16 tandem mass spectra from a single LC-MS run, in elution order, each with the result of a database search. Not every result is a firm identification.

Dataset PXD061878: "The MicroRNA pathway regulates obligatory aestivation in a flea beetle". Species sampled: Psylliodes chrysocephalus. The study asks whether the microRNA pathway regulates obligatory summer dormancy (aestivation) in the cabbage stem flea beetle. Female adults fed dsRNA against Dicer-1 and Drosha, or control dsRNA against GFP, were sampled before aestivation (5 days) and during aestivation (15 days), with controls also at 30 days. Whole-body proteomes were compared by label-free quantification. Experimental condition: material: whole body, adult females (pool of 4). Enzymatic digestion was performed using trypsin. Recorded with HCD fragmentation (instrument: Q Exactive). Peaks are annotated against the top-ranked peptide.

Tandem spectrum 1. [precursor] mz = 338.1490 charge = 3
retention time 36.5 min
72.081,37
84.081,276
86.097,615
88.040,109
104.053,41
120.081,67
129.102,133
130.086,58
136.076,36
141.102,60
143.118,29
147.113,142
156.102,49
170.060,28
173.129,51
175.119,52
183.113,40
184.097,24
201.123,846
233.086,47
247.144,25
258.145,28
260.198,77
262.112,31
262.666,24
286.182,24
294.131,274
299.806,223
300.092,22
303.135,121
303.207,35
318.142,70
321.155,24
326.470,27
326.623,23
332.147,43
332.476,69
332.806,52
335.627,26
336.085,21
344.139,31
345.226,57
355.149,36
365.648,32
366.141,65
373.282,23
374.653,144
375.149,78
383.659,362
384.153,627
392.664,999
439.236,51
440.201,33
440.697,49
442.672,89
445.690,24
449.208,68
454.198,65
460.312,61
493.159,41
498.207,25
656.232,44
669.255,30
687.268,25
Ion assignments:
ion	m/z
y(1)+ +K	147.113
y(5)+	687.268
y(5)++	344.139
y(6)++ +P	392.664
y(6)+++	262.112
y(7)++ +I	449.208
y(7)+++	299.806
b(4)+	493.159
y(1)-H2O+	129.102
y(1)-NH3+	130.086
y(2)-H2O+	258.145
y(5)-H2O+	669.255
y(5)-NH3++	335.627
y(6)-H2O++	383.659
y(6)-NH3++	384.153
y(7)-H2O++	440.201
y(7)-NH3++	440.697
a(1)+	88.040
a(2)+	201.123
parent-H2O+++	332.147
parent-NH3+++	332.476
imm(K-NH3)	84.081
imm(L/I)	86.097
imm(M)	104.053
Putative peptide: DIPEMIEK + a calcium ion in place of two protons (+37.947 Da) (site open), 90%
Source protein: Uncharacterized protein (PSYICH_LOCUS2983, A0A9P0CMK9)

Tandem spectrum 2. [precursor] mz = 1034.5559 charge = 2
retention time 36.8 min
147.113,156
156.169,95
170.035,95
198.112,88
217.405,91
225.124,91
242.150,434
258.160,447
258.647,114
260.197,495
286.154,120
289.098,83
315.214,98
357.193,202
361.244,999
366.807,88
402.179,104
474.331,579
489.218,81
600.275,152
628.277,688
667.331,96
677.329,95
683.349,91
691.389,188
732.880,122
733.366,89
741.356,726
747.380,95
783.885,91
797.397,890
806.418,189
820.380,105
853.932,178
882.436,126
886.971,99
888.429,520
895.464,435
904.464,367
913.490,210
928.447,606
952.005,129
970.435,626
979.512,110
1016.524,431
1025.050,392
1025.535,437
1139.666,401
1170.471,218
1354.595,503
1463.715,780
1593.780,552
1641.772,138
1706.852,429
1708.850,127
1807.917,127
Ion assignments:
ion	m/z
y(1)+ +K	147.113
y(2)+ +L	260.197
y(3)+ +T	361.244
y(4)+ +I	474.331
y(11)+	1139.666
y(18)++	913.490
b(2)+ +LQ	242.150
b(3)+ +C[+57.0215]	402.179
b(9)+	928.447
b(15)++	732.880
b(16)+ +E	1593.780
b(16)++	797.397
b(17)+ +I	1706.852
b(17)++	853.932
b(18)+ +T	1807.917
b(18)++	904.464
b(2)-NH3+	225.124
b(18)-H2O++	895.464
b(19)-H2O++	952.005
parent-H2O++	1025.050
parent-NH3++	1025.535
int. QC[+57.0215]	289.098
Putative peptide: LQC[+57.0215]QGAGGRPPASLAEITLK picked at isotope +1, 90%
Elemental formula: C88H151N27O28S; Backbone bonds with an ion: 8 of 19; Source protein: Thaumatin-like protein (PSYICH_LOCUS2638, A0A9P0CM51)

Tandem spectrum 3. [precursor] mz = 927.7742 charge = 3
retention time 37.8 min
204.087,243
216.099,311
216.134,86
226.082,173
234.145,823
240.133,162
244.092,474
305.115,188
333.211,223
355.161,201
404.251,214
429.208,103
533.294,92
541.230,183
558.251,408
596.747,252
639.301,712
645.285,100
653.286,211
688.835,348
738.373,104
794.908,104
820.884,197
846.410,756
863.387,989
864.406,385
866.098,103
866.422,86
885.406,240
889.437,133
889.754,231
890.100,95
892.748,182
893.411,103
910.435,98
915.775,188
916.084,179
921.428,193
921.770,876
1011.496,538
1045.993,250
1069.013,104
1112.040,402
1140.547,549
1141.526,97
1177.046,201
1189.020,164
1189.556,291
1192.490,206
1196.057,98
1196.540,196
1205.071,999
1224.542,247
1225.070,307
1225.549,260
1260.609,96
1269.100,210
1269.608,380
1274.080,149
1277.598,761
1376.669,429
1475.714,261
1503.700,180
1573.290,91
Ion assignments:
ion	m/z
y(2)+ +SK	234.145
y(3)+ +V	333.211
y(4)+ +A	404.251
y(5)+ +E	533.294
y(9)+	1011.496
y(10)+ +E	1140.547
y(11)+ +H	1277.598
y(11)++	639.301
y(12)+ +V	1376.669
y(12)++	688.835
y(13)+ +V	1475.714
y(13)++	738.373
y(14)++ +L	794.908
y(20)++	1112.040
y(22)++ +GE	1205.071
y(23)++ +K	1269.100
b(2)+ +NE	244.092
b(4)+ +KG	429.208
b(5)+ +E	558.251
b(6)+ +S	645.285
b(11)+	1192.490
b(11)++	596.747
b(12)++ +L	653.286
b(14)+ +VV	1503.700
b(15)++ +H	820.884
b(16)++ +E	885.406
b(21)++	1189.020
b(22)++ +A	1224.542
b(23)++ +V	1274.080
y(2)-H2O+	216.134
y(8)-H2O+	846.410
y(22)-H2O++	1196.057
y(22)-NH3++	1196.540
y(23)-NH3++	1260.609
b(2)-H2O+	226.082
b(3)-NH3+	355.161
b(5)-NH3+	541.230
a(2)+	216.099
parent-H2O+++	921.428
parent-NH3+++	921.770
y(23)++ M+1	1269.608
Putative peptide: NEKGESTC[+57.0215]SAQLVVHEFTTEEAVSK picked at isotope +1, 99%
Elemental formula: C116H186N32O45S; Backbone bonds with an ion: 15 of 24; Source protein: Obscurin (PSYICH_LOCUS8494, A0A9P0GFX6)

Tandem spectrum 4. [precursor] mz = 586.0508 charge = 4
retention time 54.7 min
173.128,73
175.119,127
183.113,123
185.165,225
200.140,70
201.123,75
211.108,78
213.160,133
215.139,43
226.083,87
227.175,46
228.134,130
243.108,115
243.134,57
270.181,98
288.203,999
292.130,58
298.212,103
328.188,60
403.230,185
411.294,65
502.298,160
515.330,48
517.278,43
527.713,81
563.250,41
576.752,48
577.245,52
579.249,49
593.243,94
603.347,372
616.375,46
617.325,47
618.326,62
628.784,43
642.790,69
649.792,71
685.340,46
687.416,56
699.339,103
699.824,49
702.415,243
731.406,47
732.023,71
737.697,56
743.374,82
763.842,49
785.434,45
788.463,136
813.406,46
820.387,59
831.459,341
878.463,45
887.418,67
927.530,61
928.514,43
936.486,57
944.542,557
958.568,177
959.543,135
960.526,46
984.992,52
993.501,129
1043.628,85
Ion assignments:
ion	m/z
y(1)+ +R	175.119
y(2)+ +L	288.203
y(3)+ +D	403.230
y(4)+ +V	502.298
y(5)+ +T	603.347
y(6)+ +V	702.415
y(7)+ +E	831.459
y(8)+ +L	944.542
y(13)++	785.434
y(17)++	993.501
y(19)+++ +NQ	743.374
b(2)+ +IN	228.134
b(11)++	649.792
b(14)++ +VLE	820.387
b(18)+++	685.340
y(17)-NH3++	984.992
b(2)-NH3+	211.108
a(2)+	200.140
int. VT-CO	173.128
int. VT-H2O	183.113
int. VL-CO	185.165
int. VT	201.123
int. VL	213.160
int. LE-CO	215.139
int. NQ	243.108
int. LE	243.134
int. VDL	328.188
Putative peptide: INQN[+0.9840]DADKFNHVLEVTVDLR, 65%; alternatively INQNDADKFN[+0.9840]HVLEVTVDLR, 25%
Same sequence; the site is what is uncertain.
Source protein: Apolipophorin (PSYICH_LOCUS3168, A0A9P0CET2)

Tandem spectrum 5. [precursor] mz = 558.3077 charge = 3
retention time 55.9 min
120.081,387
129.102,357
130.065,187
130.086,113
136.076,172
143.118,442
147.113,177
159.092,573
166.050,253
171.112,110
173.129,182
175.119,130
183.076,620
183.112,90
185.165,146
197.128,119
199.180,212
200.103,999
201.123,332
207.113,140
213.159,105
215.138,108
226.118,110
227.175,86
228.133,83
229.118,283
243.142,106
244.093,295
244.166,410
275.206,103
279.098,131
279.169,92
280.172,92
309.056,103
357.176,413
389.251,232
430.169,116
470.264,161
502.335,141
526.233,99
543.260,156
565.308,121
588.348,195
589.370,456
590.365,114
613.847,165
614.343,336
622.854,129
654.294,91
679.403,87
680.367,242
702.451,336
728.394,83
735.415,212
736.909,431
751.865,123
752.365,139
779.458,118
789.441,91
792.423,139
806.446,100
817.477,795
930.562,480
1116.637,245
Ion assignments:
ion	m/z
y(1)+ +K	147.113
y(2)+ +K	275.206
y(3)+ +N	389.251
y(4)+ +L	502.335
y(5)+ +S	589.370
y(6)+ +L	702.451
y(7)+ +D	817.477
y(8)+ +L	930.562
y(9)+ +W	1116.637
y(10)++ +Q	622.854
y(11)++ +D	680.367
y(12)++ +L	736.909
b(2)+ +AQ	200.103
y(1)-H2O+	129.102
y(1)-NH3+	130.086
y(10)-H2O++	613.847
y(10)-NH3++	614.343
y(12)-NH3++	728.394
y(13)-NH3++	792.423
b(2)-NH3+	183.076
int. LS-CO	173.129
int. LS-H2O	183.112
int. LS	201.123
int. LN	228.133
int. LD	229.118
int. DQ	244.093
int. QLD	357.176
int. DQW	430.169
int. LDQW	543.260
imm(W)	159.092
Putative peptide: AQLDQWLDLSLNKK picked at isotope +1, 99%
Elemental formula: C75H122N20O23; Backbone bonds with an ion: 12 of 13; Source protein: Mitochondrial proton/calcium exchanger protein (PSYICH_LOCUS748, A0A9P0CIM1)

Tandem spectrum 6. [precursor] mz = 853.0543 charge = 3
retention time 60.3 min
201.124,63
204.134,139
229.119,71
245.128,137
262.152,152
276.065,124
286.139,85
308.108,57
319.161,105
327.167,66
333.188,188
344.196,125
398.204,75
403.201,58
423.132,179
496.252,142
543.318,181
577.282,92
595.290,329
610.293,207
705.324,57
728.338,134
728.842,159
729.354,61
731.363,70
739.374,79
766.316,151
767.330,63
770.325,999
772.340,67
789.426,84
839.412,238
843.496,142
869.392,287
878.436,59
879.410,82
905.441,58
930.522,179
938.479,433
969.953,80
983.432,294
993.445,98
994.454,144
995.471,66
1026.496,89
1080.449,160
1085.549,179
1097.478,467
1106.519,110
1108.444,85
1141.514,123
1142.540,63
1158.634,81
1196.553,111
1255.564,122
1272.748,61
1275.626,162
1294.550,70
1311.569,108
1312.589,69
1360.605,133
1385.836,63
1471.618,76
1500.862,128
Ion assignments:
ion	m/z
y(2)+ +SR	262.152
y(3)+ +A	333.188
y(4)+ +Y	496.252
y(5)+ +N	610.293
y(6)+ +C[+57.0215]	770.325
y(7)+ +V	869.392
y(8)+ +N	983.432
y(9)+ +N	1097.478
y(10)+ +V	1196.553
y(11)+ +D	1311.569
b(5)+	595.290
b(7)+ +PF	839.412
b(8)+ +V	938.479
b(9)+ +F	1085.549
b(11)+ +C[+57.0215]D	1360.605
y(9)-NH3+	1080.449
y(11)-NH3+	1294.550
b(5)-H2O+	577.282
int. PF	245.128
int. C[+57.0215]D	276.065
int. FC[+57.0215]	308.108
int. PFV	344.196
int. FC[+57.0215]D	423.132
Putative peptide: KFSTMPFVFC[+57.0215]DVNNVC[+57.0215]NYASR picked at isotope +1, 99%
Elemental formula: C112H166N30O33S3; Backbone bonds with an ion: 14 of 20; Source protein: Collagen IV NC1 domain-containing protein (PSYICH_LOCUS8565, A0A9P0D0J9)

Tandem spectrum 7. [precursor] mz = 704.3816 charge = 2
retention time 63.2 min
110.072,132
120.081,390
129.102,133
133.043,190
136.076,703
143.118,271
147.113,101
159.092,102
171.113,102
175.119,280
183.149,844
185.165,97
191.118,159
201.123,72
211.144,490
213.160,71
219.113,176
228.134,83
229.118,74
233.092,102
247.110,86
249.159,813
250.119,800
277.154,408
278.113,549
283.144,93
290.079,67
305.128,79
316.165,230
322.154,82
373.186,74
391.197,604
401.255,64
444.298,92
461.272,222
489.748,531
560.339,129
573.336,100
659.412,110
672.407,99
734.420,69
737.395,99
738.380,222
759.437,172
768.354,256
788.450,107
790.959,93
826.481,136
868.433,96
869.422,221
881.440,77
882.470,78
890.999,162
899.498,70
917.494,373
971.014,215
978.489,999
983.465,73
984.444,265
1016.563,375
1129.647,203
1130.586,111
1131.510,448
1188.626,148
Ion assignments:
ion	m/z
y(1)+ +K	147.113
y(4)+ +SNL	461.272
y(5)+ +V	560.339
y(6)+ +V	659.412
y(7)+ +E	788.450
y(8)+ +E	917.494
y(9)+ +V	1016.563
y(10)+ +L	1129.647
b(2)+ +NY	278.113
b(3)+ +L	391.197
y(1)-H2O+	129.102
b(3)-H2O+	373.186
a(2)+	250.119
imm(Y)	136.076
Putative peptide: NYLVEEVVSNLK picked at isotope +1, 99%
Elemental formula: C63H103N15O21; Backbone bonds with an ion: 8 of 11; Source protein: RING-type domain-containing protein (PSYICH_LOCUS12629, A0A9P0CYV5)

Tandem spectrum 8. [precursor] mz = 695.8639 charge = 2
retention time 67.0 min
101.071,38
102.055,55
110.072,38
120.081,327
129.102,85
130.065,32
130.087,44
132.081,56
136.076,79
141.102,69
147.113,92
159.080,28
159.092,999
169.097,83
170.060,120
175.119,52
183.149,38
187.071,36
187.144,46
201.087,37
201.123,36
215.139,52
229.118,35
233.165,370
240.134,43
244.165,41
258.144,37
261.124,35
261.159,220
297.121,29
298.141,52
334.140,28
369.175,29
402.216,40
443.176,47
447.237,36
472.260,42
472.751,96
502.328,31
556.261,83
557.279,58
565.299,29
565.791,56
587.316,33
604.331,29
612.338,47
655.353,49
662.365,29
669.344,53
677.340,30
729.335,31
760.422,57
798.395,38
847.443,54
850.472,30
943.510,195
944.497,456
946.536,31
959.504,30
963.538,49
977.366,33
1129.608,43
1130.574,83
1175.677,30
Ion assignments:
ion	m/z
y(1)+ +K	147.113
y(4)+ +LLQ[+0.9840]	502.328
y(7)+ +SEE	847.443
y(8)+ +P	944.497
y(8)++	472.751
y(9)+ +W	1130.574
y(9)++	565.791
b(2)+ +FL	261.159
b(3)+ +W	447.237
y(1)-H2O+	129.102
y(1)-NH3+	130.087
y(2)-H2O+	258.144
y(9)-NH3++	557.279
a(2)+	233.165
int. PSEE	443.176
int. PSEEL	556.261
int. PSEELL	669.344
imm(E)	102.055
imm(F)	120.081
imm(W)	159.092
Putative peptide: FLWPSEELLQ[+0.9840]K, 98%
Elemental formula: C67H99N13O19; Mass error: -3.4 ppm; Backbone bonds with an ion: 5 of 10; Source protein: Nucleoside diphosphate kinase (PSYICH_LOCUS7384, A0A9P0CVI2)

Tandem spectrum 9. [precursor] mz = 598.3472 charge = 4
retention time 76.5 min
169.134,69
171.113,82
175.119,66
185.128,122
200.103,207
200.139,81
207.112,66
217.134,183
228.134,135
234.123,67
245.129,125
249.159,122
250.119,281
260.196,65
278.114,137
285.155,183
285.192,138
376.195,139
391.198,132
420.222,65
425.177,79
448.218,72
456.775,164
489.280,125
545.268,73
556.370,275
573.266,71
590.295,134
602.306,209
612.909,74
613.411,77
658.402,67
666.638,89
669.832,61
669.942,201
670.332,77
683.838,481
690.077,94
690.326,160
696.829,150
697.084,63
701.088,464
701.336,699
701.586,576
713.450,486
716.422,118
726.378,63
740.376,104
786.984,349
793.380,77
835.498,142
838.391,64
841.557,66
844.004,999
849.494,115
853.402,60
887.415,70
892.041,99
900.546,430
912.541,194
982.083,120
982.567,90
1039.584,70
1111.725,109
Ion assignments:
ion	m/z
y(2)+ +LK	260.196
y(7)+	841.557
y(10)+ +AAK	1111.725
y(10)++	556.370
y(11)++ +I	612.909
y(12)++ +N	669.942
y(13)++ +S	713.450
y(14)++ +F	786.984
y(15)++ +N	844.004
y(16)++ +I	900.546
y(17)++ +Y	982.083
b(3)+ +AAG	200.103
b(6)+ +LNY	590.295
y(15)-NH3++	835.498
y(16)-NH3++	892.041
b(6)-NH3+	573.266
int. GLN	285.155
int. LNY	391.198
int. GLNY	448.218
y(11)++ M+1	613.411
Putative peptide: AAGLNYINFSNIAAKLLRQALK picked at isotope +1, 95%
Elemental formula: C109H181N31O29; Backbone bonds with an ion: 11 of 21; Source protein: Protein stunted-like (PSYICH_LOCUS6275, A0A9P0CRP8)

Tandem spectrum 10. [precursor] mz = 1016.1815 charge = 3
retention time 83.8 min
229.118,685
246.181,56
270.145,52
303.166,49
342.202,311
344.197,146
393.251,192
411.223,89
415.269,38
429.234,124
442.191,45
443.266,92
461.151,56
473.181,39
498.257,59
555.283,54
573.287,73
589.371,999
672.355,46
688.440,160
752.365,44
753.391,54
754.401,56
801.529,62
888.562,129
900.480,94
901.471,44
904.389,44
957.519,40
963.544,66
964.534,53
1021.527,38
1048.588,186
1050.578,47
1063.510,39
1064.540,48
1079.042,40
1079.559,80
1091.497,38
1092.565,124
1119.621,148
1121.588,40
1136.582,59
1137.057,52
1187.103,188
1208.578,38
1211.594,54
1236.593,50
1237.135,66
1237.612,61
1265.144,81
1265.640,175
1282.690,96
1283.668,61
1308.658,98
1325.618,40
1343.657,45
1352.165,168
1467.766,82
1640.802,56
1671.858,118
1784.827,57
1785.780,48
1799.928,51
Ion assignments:
ion	m/z
y(2)+ +VK	246.181
y(3)+ +F	393.251
y(5)+ +PV	589.371
y(6)+ +V	688.440
y(7)+ +L	801.529
y(8)+ +S	888.562
y(9)+ +C[+57.0215]	1048.588
y(10)+ +A	1119.621
y(11)+ +Y	1282.690
y(13)+ +GQ	1467.766
y(15)+ +GF	1671.858
y(16)+ +K	1799.928
y(16)++	900.480
y(19)++ +DEI	1079.042
y(20)++ +D	1136.582
y(21)++ +T	1187.103
y(23)++ +GV	1265.144
y(24)++ +S	1308.658
y(25)++ +S	1352.165
b(2)+ +DI	229.118
b(3)+ +L	342.202
b(4)+ +S	429.234
b(6)+ +SG	573.287
b(7)+ +V	672.355
y(25)-NH3++	1343.657
b(4)-H2O+	411.223
b(5)-H2O+	498.257
b(6)-H2O+	555.283
int. PVF	344.197
int. VPVF	443.266
int. TDDE	461.151
y(23)++ M+1	1265.640
Putative peptide: DILSSGVTDDEIKGFGQYAC[+57.0215]SLVPVFVK picked at isotope +2, 99%
Elemental formula: C137H214N32O44S; Backbone bonds with an ion: 20 of 27; Source protein: Saposin B-type domain-containing protein (PSYICH_LOCUS3014, A0A9P0G9G7)

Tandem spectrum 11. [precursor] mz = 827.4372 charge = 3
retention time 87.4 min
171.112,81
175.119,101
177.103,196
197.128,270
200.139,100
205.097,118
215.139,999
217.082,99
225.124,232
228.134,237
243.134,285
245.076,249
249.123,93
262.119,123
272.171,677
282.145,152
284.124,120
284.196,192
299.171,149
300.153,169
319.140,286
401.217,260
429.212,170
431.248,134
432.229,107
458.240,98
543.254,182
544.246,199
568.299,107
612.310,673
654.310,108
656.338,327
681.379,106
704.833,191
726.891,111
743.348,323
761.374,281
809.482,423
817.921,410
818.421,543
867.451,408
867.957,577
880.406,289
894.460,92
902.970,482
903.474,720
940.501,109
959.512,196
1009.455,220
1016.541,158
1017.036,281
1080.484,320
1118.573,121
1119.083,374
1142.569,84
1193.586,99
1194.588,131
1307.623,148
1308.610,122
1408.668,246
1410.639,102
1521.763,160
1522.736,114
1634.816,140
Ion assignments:
ion	m/z
y(1)+ +R	175.119
y(2)+ +P	272.171
y(3)+ +E	401.217
y(5)+ +PN	612.310
y(6)+ +M	743.348
y(7)+ +H	880.406
y(8)+ +E	1009.455
y(9)+ +A	1080.484
y(10)+ +L	1193.586
y(11)+ +N	1307.623
y(11)++	654.310
y(12)+ +T	1408.668
y(12)++	704.833
y(13)+ +L	1521.763
y(13)++	761.374
y(14)+ +L	1634.816
y(14)++	817.921
y(15)++ +V	867.451
y(16)++ +A	902.970
y(17)++ +L	959.512
y(18)++ +N	1016.541
y(20)++ +GF	1118.573
b(2)+ +EI	243.134
b(3)+ +G	300.153
y(4)-H2O++	249.123
y(16)-NH3++	894.460
b(2)-H2O+	225.124
b(3)-H2O+	282.145
b(4)-H2O+	429.212
b(5)-H2O+	543.254
b(5)-NH3+	544.246
b(6)-H2O+	656.338
b(9)-NH3+	940.501
a(2)+	215.139
int. IG	171.112
int. GF-CO	177.103
int. NL-CO	200.139
int. GF	205.097
int. NL	228.134
int. FN	262.119
int. LAV	284.196
int. NLA	299.171
int. GFN	319.140
y(14)++ M+1	818.421
y(15)++ M+1	867.957
y(16)++ M+1	903.474
y(18)++ M+1	1017.036
y(20)++ M+1	1119.083
y(10)+ M+1	1194.588
Putative peptide: EIGFNLAVLLTNLAEHMPNEPR picked at isotope +2, 99%
Elemental formula: C110H176N30O33S; Backbone bonds with an ion: 19 of 21; Source protein: Ryanodine receptor (PSYICH_LOCUS13587, A0A9P0D3I1)

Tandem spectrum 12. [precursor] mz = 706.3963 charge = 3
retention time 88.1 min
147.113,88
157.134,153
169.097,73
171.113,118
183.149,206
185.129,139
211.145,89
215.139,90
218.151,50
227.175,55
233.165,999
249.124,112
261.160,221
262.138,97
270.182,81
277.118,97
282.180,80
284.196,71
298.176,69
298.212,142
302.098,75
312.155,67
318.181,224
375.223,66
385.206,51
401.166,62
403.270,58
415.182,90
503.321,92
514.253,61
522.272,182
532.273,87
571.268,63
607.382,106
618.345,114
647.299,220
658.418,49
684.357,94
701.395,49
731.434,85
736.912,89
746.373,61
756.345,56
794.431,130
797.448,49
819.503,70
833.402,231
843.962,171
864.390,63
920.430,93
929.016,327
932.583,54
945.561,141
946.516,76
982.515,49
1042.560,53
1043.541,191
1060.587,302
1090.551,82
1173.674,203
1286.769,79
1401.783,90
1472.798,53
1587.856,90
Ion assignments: no ion series assigned
Putative peptide: unknown

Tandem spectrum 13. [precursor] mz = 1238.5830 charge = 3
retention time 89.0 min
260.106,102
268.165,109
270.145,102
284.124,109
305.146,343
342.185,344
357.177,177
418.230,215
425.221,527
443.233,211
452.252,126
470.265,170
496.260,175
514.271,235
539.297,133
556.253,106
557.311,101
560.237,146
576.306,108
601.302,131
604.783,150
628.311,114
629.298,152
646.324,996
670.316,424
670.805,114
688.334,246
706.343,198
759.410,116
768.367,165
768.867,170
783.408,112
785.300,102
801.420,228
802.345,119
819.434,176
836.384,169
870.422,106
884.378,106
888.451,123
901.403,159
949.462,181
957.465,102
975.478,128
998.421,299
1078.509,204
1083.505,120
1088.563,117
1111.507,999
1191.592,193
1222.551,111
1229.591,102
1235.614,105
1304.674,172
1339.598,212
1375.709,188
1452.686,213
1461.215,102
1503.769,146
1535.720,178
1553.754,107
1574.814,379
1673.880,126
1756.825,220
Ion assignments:
ion	m/z
y(3)+ +TAN	305.146
y(4)+ +L	418.230
y(6)+ +PM	646.324
y(7)+ +L	759.410
y(8)+ +E	888.451
y(9)+ +S	975.478
y(16)+	1756.825
b(7)+	706.343
b(8)+ +I	819.434
b(12)+	1235.614
y(6)-H2O+	628.311
y(6)-NH3+	629.298
y(9)-H2O+	957.465
b(3)-H2O+	270.145
b(4)-H2O+	357.177
b(5)-H2O+	470.265
b(7)-H2O+	688.334
b(8)-H2O+	801.420
b(11)-H2O+	1088.563
int. LPM	342.185
int. PMLT	443.233
int. PMLTA	514.271
Putative peptide: SLSSLSMISSIEWMQFQPPAEHSYSELPMLTAN picked at isotope +2, 70%; alternatively SLSSLSMISSIEWMQFQ[+0.9840]PPAEHSYSELPMLTAN picked at isotope +1, 10%; alternatively SLSSLSMISSIEWMQ[+0.9840]FQPPAEHSYSELPMLTAN picked at isotope +1, 10%
The extra dalton could be deamidation or an isotope peak.
Source protein: Cytochrome c oxidase subunit 1 (cox1, A0A3G1GS55)

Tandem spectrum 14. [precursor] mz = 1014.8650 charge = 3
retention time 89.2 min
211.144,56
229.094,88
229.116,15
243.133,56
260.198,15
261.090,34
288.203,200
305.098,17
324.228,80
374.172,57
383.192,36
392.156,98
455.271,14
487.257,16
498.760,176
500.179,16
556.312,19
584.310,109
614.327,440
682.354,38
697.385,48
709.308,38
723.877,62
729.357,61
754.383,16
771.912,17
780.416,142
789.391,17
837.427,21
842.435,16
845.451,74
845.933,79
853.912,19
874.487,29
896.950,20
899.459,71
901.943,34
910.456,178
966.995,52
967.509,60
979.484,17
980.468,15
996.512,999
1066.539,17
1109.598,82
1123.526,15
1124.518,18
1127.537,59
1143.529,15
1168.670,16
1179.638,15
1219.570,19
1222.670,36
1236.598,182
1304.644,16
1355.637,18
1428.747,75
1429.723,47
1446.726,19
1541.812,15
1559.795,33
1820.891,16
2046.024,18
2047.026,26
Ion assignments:
ion	m/z
y(2)+ +IR	288.203
y(5)+ +PND	614.327
y(6)+ +D	729.357
y(7)+ +I	842.435
y(8)+ +G	899.459
y(9)+ +P	996.512
y(9)++	498.760
y(10)+ +L	1109.598
y(11)+ +L	1222.670
b(2)+ +NN	229.094
b(3)+ +Y	392.156
b(10)+	1123.526
b(11)+ +I	1236.598
b(13)+ +PL	1446.726
b(13)++	723.877
b(14)++ +L	780.416
b(15)++ +M	845.933
b(16)++ +E	910.456
b(17)++ +L	966.995
y(9)-NH3+	979.484
b(11)-NH3+	1219.570
b(13)-H2O+	1428.747
b(13)-NH3+	1429.723
b(14)-H2O+	1541.812
b(14)-NH3++	771.912
b(15)-NH3++	837.427
b(16)-NH3++	901.943
int. IP	211.144
int. ID	229.116
int. EL	243.133
int. ME	261.090
int. IIP	324.228
int. LME	374.172
int. PGID	383.192
int. PLLM	455.271
int. LLME	487.257
int. PLLME	584.310
Putative peptide: NNYPEGPTHIIPLLMELLPGIDPNDIR picked at isotope +1, 99%
Elemental formula: C137H217N35O41S; Backbone bonds with an ion: 15 of 26; Source protein: Proteasome activator complex subunit 4 (PSYICH_LOCUS8718, A0A9P0D161)

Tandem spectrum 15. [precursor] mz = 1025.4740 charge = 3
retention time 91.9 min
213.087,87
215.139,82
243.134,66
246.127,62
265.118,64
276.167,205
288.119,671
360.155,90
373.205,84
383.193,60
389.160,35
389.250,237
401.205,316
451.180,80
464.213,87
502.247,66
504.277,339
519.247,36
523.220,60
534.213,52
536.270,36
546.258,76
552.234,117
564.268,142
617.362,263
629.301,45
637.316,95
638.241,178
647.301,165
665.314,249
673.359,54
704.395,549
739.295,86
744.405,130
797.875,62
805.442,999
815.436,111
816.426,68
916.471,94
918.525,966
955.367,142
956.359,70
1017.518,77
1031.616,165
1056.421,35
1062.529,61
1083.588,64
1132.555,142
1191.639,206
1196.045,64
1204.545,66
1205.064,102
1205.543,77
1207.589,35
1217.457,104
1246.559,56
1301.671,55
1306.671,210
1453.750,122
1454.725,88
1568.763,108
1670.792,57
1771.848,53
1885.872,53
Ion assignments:
ion	m/z
y(2)+ +TR	276.167
y(3)+ +L	389.250
y(4)+ +D	504.277
y(5)+ +L	617.362
y(6)+ +S	704.395
y(7)+ +T	805.442
y(8)+ +L	918.525
y(9)+ +I	1031.616
y(10)+ +C[+57.0215]	1191.639
y(11)+ +D	1306.671
y(13)+ +DF	1568.763
y(16)+ +DTT	1885.872
y(20)++	1204.545
b(3)+ +SAE	288.119
b(4)+ +I	401.205
b(5)+ +Y	564.268
b(6)+ +T	665.314
y(20)-NH3++	1196.045
y(21)-NH3++	1246.559
b(4)-H2O+	383.193
b(5)-H2O+	546.258
b(6)-H2O+	647.301
a(5)+	536.270
a(6)+	637.316
int. PD	213.087
int. LT	215.139
int. EI	243.134
int. YT	265.118
int. PDF	360.155
int. PDFY	523.220
int. PDFYDT	739.295
Putative peptide: SAEIYTPDFYDTTDFDC[+57.0215]ILTSLDLTR picked at isotope +2, 99%
Elemental formula: C136H202N30O49S; Backbone bonds with an ion: 16 of 25; Source protein: Uncharacterized protein (PSYICH_LOCUS14467, A0A9P0GKB4)

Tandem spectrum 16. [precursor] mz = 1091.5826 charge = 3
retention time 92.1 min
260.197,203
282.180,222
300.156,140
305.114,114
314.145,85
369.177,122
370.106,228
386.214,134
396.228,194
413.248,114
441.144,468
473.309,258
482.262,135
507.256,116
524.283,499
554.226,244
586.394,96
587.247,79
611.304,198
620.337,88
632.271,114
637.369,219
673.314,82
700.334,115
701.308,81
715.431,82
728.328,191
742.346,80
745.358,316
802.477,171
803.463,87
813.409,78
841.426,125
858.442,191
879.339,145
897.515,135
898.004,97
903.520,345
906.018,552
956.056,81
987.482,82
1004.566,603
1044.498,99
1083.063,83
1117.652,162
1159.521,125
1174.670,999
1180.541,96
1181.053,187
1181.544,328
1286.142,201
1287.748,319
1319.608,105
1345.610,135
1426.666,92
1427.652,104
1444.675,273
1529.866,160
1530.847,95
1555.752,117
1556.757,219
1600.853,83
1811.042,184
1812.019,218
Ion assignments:
ion	m/z
y(2)+ +IK	260.197
y(4)+ +NV	473.309
y(5)+ +I	586.394
y(6)+ +E	715.431
y(7)+ +S	802.477
y(8)+ +T	903.520
y(9)+ +T	1004.566
y(10)+ +L	1117.652
y(11)+ +G	1174.670
y(12)+ +L	1287.748
y(14)+ +NQ	1529.866
b(3)+ +LAD	300.156
b(6)+ +MSN	632.271
b(7)+ +L	745.358
b(8)+ +L	858.442
b(10)+ +GE	1044.498
b(11)+ +D	1159.521
b(12)+ +W	1345.610
b(13)+ +V	1444.675
b(7)-NH3+	728.328
b(8)-NH3+	841.426
b(13)-H2O+	1426.666
b(13)-NH3+	1427.652
int. ANQ	314.145
Putative peptide: LADMSNLLGEDWVP[+15.9949]LANQLGLTTSEINVIK picked at isotope +2, 90%
Elemental formula: C144H236N36O48S; Backbone bonds with an ion: 19 of 29; Source protein: Ankyrin-2 (PSYICH_LOCUS9290, A0A9P0CU19)